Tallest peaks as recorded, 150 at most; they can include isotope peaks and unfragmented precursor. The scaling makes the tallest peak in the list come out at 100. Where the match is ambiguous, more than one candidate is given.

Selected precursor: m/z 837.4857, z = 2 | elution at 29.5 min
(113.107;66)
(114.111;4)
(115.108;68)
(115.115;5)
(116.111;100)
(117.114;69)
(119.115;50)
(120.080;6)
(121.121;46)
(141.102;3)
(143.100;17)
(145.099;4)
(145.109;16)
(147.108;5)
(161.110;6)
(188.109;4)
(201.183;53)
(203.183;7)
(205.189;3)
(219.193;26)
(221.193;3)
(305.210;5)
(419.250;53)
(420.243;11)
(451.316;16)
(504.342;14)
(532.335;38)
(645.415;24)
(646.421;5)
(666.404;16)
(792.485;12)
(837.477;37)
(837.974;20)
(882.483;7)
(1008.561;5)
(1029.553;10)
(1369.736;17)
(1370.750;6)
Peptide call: (itraq8)-NLLFTDNTK(itraq8) [very strong]
Chemical formula: C61[13C]14H124N18[15N]2O22
Fragment assignments:
reporter ion 113.107
reporter ion 114.111
reporter ion 115.108
reporter ion 115.115
reporter ion 116.111
reporter ion 117.114
reporter ion 119.115
reporter ion 121.121
tag ion 305.210
b1 419.250
y1 451.316
a2 504.342
b2 532.335
b3 645.415
b3 M+1 646.421
y3 666.404
b4 792.485
parent++ 837.477
parent++ M+1 837.974
y5 882.483
b6 1008.561
y6 1029.553

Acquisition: The enzyme used for digestion was trypsin. Measurements were performed with Q Exactive as the instrument.